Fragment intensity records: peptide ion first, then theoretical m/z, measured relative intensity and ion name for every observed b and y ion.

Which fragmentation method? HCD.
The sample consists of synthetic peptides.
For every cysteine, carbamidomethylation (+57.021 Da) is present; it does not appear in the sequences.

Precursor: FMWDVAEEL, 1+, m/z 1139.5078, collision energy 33
279.116 100 b2
465.195 26 b3
580.222 83 b4
679.291 20 b5
750.328 23 b6

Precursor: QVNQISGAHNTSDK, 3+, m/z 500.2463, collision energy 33
147.113 26 y1
228.134 10 b2
262.140 9 y2
342.177 19 b3
349.172 8 y3
351.164 26 y6++
386.683 7 y7++
415.194 26 y8++
450.219 13 y4
458.710 100 y9++
470.236 4 b4
515.252 42 y10++
564.262 30 y5
579.281 5 y11++
636.302 22 y12++
676.813 5 b13++
685.837 3 y13++
701.321 23 y6
772.358 5 y7
829.380 23 y8
916.412 50 y9
1029.496 15 y10

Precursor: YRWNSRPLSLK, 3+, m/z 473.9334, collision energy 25
147.113 26 y1
260.197 3 y2
279.186 1 y5++
320.172 2 b2
347.229 1 y3
432.217 7 b6++
537.286 6 b8++
550.814 5 y9++
557.366 6 y5
580.802 39 b9++
620.294 2 b4
637.344 100 b10++

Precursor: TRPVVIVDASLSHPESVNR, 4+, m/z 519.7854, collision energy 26
277.176 4 b5++
333.719 8 b6++
383.253 5 b7++
419.712 4 y7++
440.766 4 b8++
454.277 6 b4
463.228 10 y8++
519.770 40 y9++
553.346 57 b5
563.286 27 y10++
598.805 37 y11++
656.318 100 y12++
666.430 54 b6
701.358 22 y6
705.852 42 y13++
762.394 7 y14++
765.498 5 b7
838.417 5 y7
880.525 5 b8

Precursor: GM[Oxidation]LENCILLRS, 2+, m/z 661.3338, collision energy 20
205.064 74 b2
262.151 100 y2
318.148 38 b3
375.235 60 y3
447.191 32 b4
488.319 69 y4
559.305 32 y9++
561.234 11 b5
601.403 22 y5
608.812 93 b10++
721.264 10 b6
761.434 30 y6
834.348 19 b7
875.477 71 y7
947.432 23 b8
1004.519 55 y8
1060.517 35 b9
1117.603 72 y9

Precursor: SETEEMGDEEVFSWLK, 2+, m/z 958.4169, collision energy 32
147.113 13 y1
217.082 57 b2
260.197 23 y2
318.130 28 b3
446.276 24 y3
447.172 15 b4
533.308 45 y4
576.215 16 b5
680.377 50 y5
707.255 4 b6
779.445 19 y6
850.380 2 y14++
879.304 2 b8
908.488 16 y7
1008.346 2 b9
1037.530 22 y8
1137.389 2 b10
1152.557 21 y9
1209.579 100 y10
1340.619 64 y11
1469.662 27 y12
1598.704 8 y13
1699.752 6 y14

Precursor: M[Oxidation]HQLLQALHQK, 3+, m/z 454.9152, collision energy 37
147.113 6 y1
206.619 5 y3++
207.084 1 b3++
263.161 3 y4++
263.626 1 b4++
275.171 20 y2
285.102 66 b2
298.679 3 y5++
320.168 1 b5++
412.230 47 y3
413.160 100 b3
525.314 16 y4
526.244 77 b4
596.352 26 y5
639.328 18 b5
724.410 9 y6
767.387 3 b6
837.494 3 y7
838.424 2 b7

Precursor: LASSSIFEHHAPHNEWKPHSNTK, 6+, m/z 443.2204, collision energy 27
147.113 55 y1
185.128 59 b2
225.121 16 y4++
272.160 18 b3
293.651 13 y5++
333.179 15 y8+++
342.177 64 y6++
359.193 16 b4
446.225 38 b5
449.235 43 y4
459.893 43 y11+++
492.244 55 y12+++
499.264 23 y8++
515.923 23 y13+++
553.262 100 b15+++
561.610 92 y14+++
586.294 27 y5
607.296 90 y15+++
620.807 71 y10++
650.310 24 y16+++
683.347 84 y6
689.337 22 y11++
699.333 62 y17+++
737.863 18 y12++
773.381 22 y13++

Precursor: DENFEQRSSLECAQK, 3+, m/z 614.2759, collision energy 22
147.113 1 y1
245.077 29 b2
359.120 11 b3
460.199 1 b7++
506.188 5 b4
539.769 8 y9++
547.231 2 b9++
603.798 22 y10++
635.282 9 y5
668.320 39 y11++
741.854 36 y12++
748.366 9 y6
798.875 100 y13++
835.398 2 y7
922.430 2 y8

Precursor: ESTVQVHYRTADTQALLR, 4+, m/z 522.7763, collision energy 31
175.119 31 y1
201.147 3 y3++
288.203 39 y2
401.287 64 y3
472.324 100 y4
482.260 14 y12+++
515.283 4 y13+++
557.969 5 y14+++
572.825 4 y10++
590.992 23 y15+++
600.383 4 y5
624.674 13 y16+++
654.357 31 y11++
701.430 6 y6
722.886 36 y12++
744.857 28 b13++
772.421 28 y13++
836.450 31 y14++
844.405 14 b15++

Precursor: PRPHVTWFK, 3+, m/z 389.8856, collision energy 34
147.113 91 y1
244.640 62 b4++
254.161 35 b2
294.174 74 b5++
294.181 74 y2
344.698 32 b6++
480.261 15 y3
488.273 100 b4
581.308 27 y4
587.341 11 b5
680.377 16 y5
688.389 22 b6

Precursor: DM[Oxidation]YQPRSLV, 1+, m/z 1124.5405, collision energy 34
263.070 39 b2
426.133 19 b3
474.303 3 y4
554.192 9 b4
571.356 100 y5
699.415 24 y6
807.345 9 b6
862.478 38 y7
894.377 4 b7
1007.461 5 b8
1009.514 64 y8